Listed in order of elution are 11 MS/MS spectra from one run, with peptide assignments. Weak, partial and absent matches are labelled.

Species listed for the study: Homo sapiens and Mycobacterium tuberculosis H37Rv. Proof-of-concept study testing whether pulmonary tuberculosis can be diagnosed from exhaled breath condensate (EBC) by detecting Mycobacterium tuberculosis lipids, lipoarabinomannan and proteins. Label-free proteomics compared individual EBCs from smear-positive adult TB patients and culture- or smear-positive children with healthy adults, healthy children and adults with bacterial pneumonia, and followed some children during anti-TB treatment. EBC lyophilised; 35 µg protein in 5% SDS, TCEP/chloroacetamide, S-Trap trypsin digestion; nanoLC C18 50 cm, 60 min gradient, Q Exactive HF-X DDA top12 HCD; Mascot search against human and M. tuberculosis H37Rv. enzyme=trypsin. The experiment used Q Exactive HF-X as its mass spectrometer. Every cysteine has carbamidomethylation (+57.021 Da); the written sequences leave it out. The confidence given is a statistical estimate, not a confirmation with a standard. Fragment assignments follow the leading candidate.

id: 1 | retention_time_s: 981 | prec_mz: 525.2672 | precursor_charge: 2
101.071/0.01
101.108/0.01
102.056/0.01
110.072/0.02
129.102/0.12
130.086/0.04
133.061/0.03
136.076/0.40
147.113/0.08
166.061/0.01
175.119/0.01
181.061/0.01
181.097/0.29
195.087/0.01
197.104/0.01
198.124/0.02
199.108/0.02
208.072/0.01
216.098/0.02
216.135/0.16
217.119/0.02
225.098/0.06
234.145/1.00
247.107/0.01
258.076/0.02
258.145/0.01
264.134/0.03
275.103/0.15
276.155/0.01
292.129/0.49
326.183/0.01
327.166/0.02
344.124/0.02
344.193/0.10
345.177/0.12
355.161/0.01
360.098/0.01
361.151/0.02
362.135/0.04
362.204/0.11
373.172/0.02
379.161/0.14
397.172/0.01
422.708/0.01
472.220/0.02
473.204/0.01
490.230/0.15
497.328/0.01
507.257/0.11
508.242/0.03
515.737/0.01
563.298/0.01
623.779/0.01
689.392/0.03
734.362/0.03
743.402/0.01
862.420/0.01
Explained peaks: -
Best hit: unassigned

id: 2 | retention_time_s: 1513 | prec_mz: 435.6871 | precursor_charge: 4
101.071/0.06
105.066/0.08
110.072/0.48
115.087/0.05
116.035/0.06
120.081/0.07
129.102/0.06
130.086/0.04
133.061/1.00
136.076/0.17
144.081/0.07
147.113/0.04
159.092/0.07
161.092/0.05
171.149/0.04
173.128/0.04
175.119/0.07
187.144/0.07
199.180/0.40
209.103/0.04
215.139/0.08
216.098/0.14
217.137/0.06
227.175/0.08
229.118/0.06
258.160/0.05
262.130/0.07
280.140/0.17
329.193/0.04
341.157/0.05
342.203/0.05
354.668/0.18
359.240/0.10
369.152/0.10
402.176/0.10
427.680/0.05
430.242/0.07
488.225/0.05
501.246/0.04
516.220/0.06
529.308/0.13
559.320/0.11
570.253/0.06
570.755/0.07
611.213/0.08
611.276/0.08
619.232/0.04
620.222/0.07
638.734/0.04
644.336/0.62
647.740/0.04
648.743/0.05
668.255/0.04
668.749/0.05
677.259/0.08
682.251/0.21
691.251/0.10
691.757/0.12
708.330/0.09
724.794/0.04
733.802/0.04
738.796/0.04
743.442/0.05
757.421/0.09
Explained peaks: -
Best hit: unassigned

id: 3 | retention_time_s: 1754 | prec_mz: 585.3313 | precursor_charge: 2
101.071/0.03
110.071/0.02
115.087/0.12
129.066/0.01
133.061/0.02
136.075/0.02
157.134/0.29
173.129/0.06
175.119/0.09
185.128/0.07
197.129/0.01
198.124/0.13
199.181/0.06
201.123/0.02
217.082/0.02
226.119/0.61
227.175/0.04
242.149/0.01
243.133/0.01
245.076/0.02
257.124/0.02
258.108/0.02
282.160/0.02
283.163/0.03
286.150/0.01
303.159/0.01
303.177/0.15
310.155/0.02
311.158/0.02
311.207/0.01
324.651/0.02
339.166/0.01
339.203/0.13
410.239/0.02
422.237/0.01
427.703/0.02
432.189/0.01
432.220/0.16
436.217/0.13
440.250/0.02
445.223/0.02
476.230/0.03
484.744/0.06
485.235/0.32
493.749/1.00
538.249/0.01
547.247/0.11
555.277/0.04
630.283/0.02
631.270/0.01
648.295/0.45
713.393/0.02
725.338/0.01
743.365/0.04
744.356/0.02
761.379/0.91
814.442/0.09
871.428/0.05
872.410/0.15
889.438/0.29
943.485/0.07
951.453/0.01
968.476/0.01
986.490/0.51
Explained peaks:
- 175.119: y(1) +R
- 713.393: y(7)
- 814.442: y(8) +T
- 943.485: y(9) +E
- 227.175: b(2) +LL
- 199.181: a(2)
Best hit: LLETEPAAVAR (outside chance)

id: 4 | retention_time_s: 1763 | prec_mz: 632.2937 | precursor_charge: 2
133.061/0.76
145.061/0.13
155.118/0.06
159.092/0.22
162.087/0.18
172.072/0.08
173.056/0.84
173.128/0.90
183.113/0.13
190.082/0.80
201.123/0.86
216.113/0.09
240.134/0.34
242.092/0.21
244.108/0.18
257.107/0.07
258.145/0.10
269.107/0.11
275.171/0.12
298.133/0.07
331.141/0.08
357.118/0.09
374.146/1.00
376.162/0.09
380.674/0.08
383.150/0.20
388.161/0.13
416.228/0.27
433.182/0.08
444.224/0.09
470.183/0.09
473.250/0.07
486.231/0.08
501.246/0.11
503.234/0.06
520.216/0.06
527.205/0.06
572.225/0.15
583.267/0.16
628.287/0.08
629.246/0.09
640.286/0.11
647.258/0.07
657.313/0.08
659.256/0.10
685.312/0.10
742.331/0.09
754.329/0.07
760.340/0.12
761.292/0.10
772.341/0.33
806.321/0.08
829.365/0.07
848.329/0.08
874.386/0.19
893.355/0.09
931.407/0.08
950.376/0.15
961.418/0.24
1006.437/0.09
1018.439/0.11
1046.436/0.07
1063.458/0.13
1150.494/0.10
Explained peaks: -
Best hit: no peptide assigned

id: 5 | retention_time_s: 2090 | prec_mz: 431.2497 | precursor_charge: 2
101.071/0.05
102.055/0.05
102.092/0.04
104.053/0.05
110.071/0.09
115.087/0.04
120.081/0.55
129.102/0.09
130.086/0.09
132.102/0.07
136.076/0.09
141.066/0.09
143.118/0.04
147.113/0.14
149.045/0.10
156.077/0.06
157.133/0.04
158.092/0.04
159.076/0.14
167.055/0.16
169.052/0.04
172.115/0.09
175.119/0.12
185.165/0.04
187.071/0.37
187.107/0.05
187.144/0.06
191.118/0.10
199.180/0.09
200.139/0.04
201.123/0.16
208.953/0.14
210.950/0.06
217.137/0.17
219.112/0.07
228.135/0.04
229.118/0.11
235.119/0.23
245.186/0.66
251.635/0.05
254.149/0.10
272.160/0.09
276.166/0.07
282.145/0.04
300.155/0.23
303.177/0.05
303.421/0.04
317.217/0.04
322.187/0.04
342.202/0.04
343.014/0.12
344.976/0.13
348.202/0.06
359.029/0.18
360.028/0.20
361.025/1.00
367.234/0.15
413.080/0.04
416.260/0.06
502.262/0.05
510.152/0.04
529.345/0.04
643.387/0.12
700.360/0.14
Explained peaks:
- 175.119: y(1) +R
- 303.177: y(3) +GA
- 416.260: y(4) +I
- 529.345: y(5) +L
- 643.387: y(6) +N
- 219.112: b(2) +FA
- 158.092: y(1)-NH3
- 191.118: a(2)
- 120.081: Imm-F
Best hit: FANLIGAR (favoured)

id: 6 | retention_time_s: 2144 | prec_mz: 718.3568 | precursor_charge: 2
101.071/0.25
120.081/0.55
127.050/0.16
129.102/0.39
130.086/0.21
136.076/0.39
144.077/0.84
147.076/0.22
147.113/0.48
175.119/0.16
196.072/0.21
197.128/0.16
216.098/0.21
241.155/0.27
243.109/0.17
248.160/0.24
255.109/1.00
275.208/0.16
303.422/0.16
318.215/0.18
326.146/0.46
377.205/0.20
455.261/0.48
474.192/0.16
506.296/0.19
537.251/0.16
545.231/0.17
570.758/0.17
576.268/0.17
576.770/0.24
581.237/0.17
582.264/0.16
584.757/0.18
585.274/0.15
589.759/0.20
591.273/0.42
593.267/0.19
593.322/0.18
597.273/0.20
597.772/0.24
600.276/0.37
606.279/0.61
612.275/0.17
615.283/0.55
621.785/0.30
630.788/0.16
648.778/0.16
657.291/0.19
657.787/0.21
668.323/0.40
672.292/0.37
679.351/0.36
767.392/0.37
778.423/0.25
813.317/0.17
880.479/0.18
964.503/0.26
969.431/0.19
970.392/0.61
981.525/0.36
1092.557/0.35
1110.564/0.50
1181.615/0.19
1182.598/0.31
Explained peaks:
- 147.113: y(1) +K
- 455.261: y(5)
- 679.351: y(7) +SH
- 778.423: y(8) +V
- 964.503: y(9) +W
- 1092.557: y(11) +GA
- 129.102: y(1)-H2O
- 130.086: y(1)-NH3
Best hit: DDIGAWVSHPGGPK (favoured)

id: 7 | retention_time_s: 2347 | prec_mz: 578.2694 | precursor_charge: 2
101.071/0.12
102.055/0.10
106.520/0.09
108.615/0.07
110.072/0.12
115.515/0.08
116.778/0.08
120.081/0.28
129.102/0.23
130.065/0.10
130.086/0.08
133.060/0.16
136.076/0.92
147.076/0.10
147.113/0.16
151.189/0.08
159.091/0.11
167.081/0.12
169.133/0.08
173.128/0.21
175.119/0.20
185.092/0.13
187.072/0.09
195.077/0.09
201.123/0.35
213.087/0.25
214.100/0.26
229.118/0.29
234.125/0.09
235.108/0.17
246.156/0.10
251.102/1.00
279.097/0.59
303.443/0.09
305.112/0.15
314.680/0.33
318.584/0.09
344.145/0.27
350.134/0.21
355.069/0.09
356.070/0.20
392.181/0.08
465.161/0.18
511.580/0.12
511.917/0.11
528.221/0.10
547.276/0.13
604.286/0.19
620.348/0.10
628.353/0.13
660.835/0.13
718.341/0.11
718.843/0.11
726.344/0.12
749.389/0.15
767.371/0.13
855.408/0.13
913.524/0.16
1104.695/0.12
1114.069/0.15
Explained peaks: -
Best hit: none found

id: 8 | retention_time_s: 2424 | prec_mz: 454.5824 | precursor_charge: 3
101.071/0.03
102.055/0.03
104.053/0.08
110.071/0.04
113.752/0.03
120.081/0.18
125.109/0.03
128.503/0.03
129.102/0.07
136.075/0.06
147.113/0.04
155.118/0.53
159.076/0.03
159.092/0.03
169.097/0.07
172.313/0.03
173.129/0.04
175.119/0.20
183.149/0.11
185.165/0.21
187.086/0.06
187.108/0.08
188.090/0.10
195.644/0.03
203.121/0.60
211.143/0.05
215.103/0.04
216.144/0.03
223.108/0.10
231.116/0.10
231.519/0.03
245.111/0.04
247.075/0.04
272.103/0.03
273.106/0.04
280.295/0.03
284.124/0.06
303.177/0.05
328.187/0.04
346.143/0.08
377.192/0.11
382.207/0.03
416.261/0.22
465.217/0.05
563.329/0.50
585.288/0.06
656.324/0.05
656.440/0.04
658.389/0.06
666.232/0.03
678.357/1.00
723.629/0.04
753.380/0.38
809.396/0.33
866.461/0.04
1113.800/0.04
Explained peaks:
- 175.119: y(1) +R
- 585.288: y(4) +WSH
- 656.324: y(5) +A
- 753.380: y(6) +P
- 377.192: y(6)++
- 866.461: y(7) +L
- 328.187: b(3) +LVD
- 185.165: a(2)
- 110.071: Imm-H
- 159.092: Imm-W
Best hit: LVDAPLPAWSHR (probable)
Protein's organism: Mycobacterium tuberculosis

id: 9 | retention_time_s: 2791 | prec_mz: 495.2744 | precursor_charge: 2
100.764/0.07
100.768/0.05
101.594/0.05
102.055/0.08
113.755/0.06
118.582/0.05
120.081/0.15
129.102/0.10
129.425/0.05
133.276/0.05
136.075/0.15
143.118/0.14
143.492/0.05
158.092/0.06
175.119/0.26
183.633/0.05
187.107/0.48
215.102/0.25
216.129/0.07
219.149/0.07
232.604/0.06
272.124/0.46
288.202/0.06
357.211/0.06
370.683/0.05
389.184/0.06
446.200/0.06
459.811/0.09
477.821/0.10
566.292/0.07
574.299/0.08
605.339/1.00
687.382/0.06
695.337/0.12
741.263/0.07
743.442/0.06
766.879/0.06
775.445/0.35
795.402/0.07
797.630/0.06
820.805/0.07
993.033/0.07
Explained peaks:
- 175.119: y(1) +R
- 288.202: y(2) +L
- 605.339: y(5) +PGY
- 775.445: y(7) +GI
- 215.102: b(2) +DV
- 272.124: b(3) +G
- 158.092: y(1)-NH3
- 187.107: a(2)
- 136.075: Imm-Y
Best hit: DVGIPGYLR (favoured)
Likely interfering peptide: KPYNALVEYLDR (3+), giving y(4) 566.292, b(5) 574.299, b(6) 687.382, y(5) 695.337

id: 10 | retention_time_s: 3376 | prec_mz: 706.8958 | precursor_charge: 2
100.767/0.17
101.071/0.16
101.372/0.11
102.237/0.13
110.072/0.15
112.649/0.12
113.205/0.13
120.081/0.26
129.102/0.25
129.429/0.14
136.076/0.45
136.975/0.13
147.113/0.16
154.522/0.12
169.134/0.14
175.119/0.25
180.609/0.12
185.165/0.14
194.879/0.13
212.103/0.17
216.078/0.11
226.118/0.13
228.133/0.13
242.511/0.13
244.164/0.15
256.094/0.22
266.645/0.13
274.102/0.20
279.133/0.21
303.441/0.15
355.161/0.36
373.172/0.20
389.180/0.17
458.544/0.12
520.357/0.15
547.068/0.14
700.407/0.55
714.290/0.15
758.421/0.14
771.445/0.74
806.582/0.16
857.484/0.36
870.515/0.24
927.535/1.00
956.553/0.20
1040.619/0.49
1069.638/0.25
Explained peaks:
- 175.119: y(1) +R
- 700.407: y(7)
- 771.445: y(8) +A
- 870.515: y(9) +V
- 927.535: y(10) +G
- 1040.619: y(11) +L
- 274.102: b(3) +ADS
- 373.172: b(4) +V
- 256.094: b(3)-H2O
- 355.161: b(4)-H2O
- 228.133: int. GVA
Best hit: ADSVLGVAGLVNAAR (secure)
Protein's organism: Mycobacterium tuberculosis

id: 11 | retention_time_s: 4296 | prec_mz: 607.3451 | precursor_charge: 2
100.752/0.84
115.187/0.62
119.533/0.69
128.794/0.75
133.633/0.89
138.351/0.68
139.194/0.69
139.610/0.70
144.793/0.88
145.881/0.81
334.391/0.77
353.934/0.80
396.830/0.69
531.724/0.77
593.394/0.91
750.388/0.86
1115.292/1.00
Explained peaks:
- 750.388: y(6)
Best hit: LPRPDKGKM(+15.99)R (uncertain)